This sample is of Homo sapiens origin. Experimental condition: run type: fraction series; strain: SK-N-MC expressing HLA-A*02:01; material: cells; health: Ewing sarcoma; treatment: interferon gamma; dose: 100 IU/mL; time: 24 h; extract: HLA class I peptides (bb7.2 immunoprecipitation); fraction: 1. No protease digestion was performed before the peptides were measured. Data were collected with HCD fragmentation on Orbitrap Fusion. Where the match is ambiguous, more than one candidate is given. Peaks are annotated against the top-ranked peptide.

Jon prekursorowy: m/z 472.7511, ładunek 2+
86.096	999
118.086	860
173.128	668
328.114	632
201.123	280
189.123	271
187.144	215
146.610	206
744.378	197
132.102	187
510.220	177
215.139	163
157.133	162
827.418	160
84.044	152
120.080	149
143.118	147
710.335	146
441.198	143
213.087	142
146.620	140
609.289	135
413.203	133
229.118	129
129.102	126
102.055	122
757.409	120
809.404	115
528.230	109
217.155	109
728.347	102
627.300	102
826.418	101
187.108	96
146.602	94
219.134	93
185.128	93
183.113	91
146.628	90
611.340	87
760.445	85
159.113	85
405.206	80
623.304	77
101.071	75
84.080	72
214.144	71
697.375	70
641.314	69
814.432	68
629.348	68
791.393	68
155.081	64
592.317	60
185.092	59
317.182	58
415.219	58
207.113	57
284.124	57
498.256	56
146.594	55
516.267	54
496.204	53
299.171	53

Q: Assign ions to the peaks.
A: 86.096 (imm. L/I), 118.086 (y1+), 173.128 (a2+), 328.114 (int(PDD)), 201.123 (b2+), 744.378 (y7+), 510.220 (b5-H2O+), 827.418 (b8+), 710.335 (b7-H2O+), 441.198 (int(LPDD)), 213.087 (int(PD)), 413.203 (b4+), 229.118 (int(DI)), 809.404 (b8-H2O+), 528.230 (b5+), 217.155 (y2+), 728.347 (b7+), 627.300 (int(PDDISV)), 187.108 (int(SV)), 183.113 (b2-H2O+), 159.113 (int(SV-CO)), 623.304 (b6-H2O+), 641.314 (b6+), 185.092 (int(PD-CO)), 415.219 (int(DISV))

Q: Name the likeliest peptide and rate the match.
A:
#1 SLPDDISVV (prob. 0.99)

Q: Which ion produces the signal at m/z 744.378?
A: The peak at m/z 744.378 is assigned to y7+, which represents the last 7 residues (PDDISVV), charge 1+.

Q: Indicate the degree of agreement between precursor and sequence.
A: Theory gives m/z 472.7504; the error is then +1.5 ppm.